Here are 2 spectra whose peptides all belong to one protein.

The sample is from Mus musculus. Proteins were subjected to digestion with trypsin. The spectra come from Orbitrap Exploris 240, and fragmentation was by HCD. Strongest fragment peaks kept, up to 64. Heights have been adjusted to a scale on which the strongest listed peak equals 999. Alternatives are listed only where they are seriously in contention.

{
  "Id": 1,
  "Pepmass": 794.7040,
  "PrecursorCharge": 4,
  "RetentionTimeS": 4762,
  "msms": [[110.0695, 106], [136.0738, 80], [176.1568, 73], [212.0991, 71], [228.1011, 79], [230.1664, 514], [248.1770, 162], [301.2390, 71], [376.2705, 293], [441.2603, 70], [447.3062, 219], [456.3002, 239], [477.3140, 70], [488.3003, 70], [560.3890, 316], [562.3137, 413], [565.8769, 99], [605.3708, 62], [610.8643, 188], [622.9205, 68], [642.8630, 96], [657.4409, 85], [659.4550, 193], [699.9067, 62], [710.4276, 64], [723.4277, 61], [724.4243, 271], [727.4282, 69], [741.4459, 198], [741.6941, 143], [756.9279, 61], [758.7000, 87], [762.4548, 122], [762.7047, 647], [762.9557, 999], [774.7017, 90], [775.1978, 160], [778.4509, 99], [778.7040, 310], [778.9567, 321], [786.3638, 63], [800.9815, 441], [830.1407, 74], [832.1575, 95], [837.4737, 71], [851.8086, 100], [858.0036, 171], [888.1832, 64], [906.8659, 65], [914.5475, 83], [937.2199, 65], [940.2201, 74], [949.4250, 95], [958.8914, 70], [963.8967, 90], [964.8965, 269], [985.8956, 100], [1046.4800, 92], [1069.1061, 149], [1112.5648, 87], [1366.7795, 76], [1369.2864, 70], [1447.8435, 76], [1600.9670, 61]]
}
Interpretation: (+229.16)-M(+15.99)QLK(+229.16)PM(+15.99)EINPEMLNK(+229.16)VLAK(+229.16)
Estimated probability: 99%
Marked peaks: 230.1664 whole tag; 376.2705 y1; 441.2603 b2-64; 447.3062 y2; 488.3003 b4(2+); 560.3890 y3; 565.8769 y6(2+); 659.4550 y4; 778.7040 prec-64(4+); 778.9567 prec-64(4+) 13C; 800.9815 y10(2+); 858.0036 y11(2+); 914.5475 y12(2+); 1600.9670 y10

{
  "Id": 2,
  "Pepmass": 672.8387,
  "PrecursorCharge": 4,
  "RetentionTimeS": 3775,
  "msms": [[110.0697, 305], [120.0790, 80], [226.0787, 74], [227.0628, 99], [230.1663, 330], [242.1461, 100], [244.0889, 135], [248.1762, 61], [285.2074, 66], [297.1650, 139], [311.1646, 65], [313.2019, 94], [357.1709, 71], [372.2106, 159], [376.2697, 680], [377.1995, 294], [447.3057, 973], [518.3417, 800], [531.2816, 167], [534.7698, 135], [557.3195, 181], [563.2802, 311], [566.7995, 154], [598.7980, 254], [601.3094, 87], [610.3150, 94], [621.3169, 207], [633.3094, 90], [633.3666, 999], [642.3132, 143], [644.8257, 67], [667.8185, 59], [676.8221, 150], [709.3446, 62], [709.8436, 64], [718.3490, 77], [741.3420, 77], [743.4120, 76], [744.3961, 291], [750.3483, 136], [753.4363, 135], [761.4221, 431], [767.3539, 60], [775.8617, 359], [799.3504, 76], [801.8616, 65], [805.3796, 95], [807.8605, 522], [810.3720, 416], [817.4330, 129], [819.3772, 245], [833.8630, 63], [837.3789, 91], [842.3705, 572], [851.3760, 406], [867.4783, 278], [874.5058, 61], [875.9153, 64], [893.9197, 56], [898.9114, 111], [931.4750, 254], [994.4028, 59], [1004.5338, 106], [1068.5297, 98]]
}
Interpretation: (+229.16)-M(+15.99)PFPVNHGASSEDSLLQDAAK(+229.16)
Estimated probability: 99%
Marked peaks: 110.0697 H immonium; 120.0790 F immonium; 230.1663 whole tag; 242.1461 int(LQ); 244.0889 int(QD); 311.1646 int(PVN); 357.1709 int(LQD); 372.2106 y5-18(2+); 376.2697 y1; 377.1995 b1; 447.3057 y2; 518.3417 y3; 534.7698 b7(2+); 557.3195 b3-64; 563.2802 b8(2+); 598.7980 b9(2+); 621.3169 b3; 633.3094 b10-18(2+); 633.3666 y4; 642.3132 b10(2+); 676.8221 b11-18(2+); 741.3420 b12-18(2+); 743.4120 y5-18; 744.3961 y5-17; 750.3483 b12(2+); 753.4363 b5-64; 761.4221 y5; 799.3504 b13-17(2+); 807.8605 b13(2+); 817.4330 b5; 842.3705 b14-18(2+); 851.3760 b14(2+); 867.4783 b6-64; 874.5058 y6; 898.9114 b15-18(2+); 931.4750 b6; 1004.5338 b7-64; 1068.5297 b7

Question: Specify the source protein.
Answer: Ubiquitin carboxyl-terminal hydrolase isozyme L1 (Uchl1, Q9R0P9).

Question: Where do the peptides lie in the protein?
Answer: MQLKPMEINPEMLNKVLAK (1-19), MPFPVNHGASSEDSLLQDAAK (179-199).

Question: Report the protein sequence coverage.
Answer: 40 of the 223 residues, or 18%.